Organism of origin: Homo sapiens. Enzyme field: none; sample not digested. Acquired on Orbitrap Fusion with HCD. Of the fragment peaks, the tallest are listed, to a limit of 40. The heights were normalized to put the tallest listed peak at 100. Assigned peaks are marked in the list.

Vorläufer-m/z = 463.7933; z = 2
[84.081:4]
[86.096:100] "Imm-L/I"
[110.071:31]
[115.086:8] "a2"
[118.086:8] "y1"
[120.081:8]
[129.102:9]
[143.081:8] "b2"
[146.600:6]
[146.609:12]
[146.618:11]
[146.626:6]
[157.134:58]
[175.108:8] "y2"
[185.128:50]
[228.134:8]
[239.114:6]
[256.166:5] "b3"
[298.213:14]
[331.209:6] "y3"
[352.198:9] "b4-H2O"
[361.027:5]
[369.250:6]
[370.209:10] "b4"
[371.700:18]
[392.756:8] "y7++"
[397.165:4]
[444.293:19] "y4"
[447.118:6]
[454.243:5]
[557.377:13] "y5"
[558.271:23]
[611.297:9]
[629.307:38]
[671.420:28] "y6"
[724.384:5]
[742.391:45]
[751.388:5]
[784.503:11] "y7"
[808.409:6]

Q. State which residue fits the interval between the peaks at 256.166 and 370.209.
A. It works out to 114.043, which fits asparagine (N) (residue mass 114.043).

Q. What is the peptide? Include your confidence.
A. AALNLIRGV
Posterior probability: 99%
Likely co-fragmented peptide: ALLAGMHTL/2 at m/z 463.76, with b2 185.13, b3 298.21, b4 369.25, y5 558.27, y6 629.31, y7 742.39